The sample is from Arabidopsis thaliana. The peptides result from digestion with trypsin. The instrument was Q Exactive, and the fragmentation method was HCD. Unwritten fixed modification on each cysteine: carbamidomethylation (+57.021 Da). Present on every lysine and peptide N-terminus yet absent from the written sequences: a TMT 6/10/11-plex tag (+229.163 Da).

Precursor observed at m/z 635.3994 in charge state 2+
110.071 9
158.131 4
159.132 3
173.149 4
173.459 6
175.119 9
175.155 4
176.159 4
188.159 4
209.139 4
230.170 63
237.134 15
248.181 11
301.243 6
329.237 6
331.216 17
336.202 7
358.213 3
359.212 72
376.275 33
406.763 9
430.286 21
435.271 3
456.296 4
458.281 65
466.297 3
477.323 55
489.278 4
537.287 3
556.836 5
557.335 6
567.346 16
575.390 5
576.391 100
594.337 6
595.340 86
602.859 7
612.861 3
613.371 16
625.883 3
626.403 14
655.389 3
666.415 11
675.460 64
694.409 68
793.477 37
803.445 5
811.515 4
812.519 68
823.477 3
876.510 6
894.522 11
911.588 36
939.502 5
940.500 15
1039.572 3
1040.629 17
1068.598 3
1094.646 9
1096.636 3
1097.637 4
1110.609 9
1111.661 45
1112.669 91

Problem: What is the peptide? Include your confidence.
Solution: EVHVVTK
Certainty: confident

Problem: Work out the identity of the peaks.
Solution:
imm. H: 110.07
int(VH-CO): 209.14
tag ion: 230.17
int(VH): 237.13
a1: 331.22
int(VHV): 336.20
b1: 359.21
y1: 376.28
y5²⁺: 406.76
a2: 430.29
int(VHVV): 435.27
y6²⁺: 456.30
b2: 458.28
y2: 477.32
a3: 567.35
y3: 576.39
b3: 595.34
a4: 666.42
y4: 675.46
b4: 694.41
b5: 793.48
y5: 812.52
b6-H2O: 876.51
b6: 894.52
y6: 911.59

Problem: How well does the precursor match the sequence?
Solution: m/z calculated: 635.4002. Resulting error: -1.2 ppm.